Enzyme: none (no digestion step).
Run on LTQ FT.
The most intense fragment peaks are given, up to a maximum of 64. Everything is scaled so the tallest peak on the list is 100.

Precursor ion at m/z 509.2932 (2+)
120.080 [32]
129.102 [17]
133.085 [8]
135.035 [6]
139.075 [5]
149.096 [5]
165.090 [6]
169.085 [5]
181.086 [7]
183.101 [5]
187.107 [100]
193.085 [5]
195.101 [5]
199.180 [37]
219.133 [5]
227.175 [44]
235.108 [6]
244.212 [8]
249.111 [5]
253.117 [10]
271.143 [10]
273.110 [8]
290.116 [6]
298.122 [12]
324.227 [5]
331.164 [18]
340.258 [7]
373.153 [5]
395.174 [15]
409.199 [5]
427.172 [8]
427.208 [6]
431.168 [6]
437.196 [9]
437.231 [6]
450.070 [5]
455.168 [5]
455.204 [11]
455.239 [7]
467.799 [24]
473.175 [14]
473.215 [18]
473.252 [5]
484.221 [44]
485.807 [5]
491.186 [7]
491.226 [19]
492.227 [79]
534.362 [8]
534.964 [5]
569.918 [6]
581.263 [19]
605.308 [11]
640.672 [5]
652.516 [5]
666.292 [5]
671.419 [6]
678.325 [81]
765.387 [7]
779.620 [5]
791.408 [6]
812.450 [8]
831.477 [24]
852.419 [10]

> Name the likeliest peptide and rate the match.
1) LLLPPPPCPA | very high

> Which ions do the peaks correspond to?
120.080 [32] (?)
129.102 [17] (?)
133.085 [8] (?)
135.035 [6] (?)
139.075 [5] (?)
149.096 [5] (?)
165.090 [6] (?)
169.085 [5] (?)
181.086 [7] (?)
183.101 [5] (?)
187.107 [100] (y2)
193.085 [5] (?)
195.101 [5] (?)
199.180 [37] (a2)
219.133 [5] (?)
227.175 [44] (b2)
235.108 [6] (?)
244.212 [8] (?)
249.111 [5] (?)
253.117 [10] (?)
271.143 [10] (?)
273.110 [8] (?)
290.116 [6] (y3)
298.122 [12] (int. PPC)
324.227 [5] (int. LLP)
331.164 [18] (?)
340.258 [7] (b3)
373.153 [5] (?)
395.174 [15] (int. PPPC)
409.199 [5] (?)
427.172 [8] (?)
427.208 [6] (?)
431.168 [6] (?)
437.196 [9] (?)
437.231 [6] (?)
450.070 [5] (?)
455.168 [5] (?)
455.204 [11] (?)
455.239 [7] (?)
467.799 [24] (?)
473.175 [14] (?)
473.215 [18] (?)
473.252 [5] (?)
484.221 [44] (y5)
485.807 [5] (?)
491.186 [7] (?)
491.226 [19] (?)
492.227 [79] (int. PPPPC)
534.362 [8] (b5)
534.964 [5] (?)
569.918 [6] (?)
581.263 [19] (?)
605.308 [11] (?)
640.672 [5] (?)
652.516 [5] (?)
666.292 [5] (?)
671.419 [6] (?)
678.325 [81] (y7)
765.387 [7] (?)
779.620 [5] (?)
791.408 [6] (y8)
812.450 [8] (?)
831.477 [24] (b8)
852.419 [10] (?)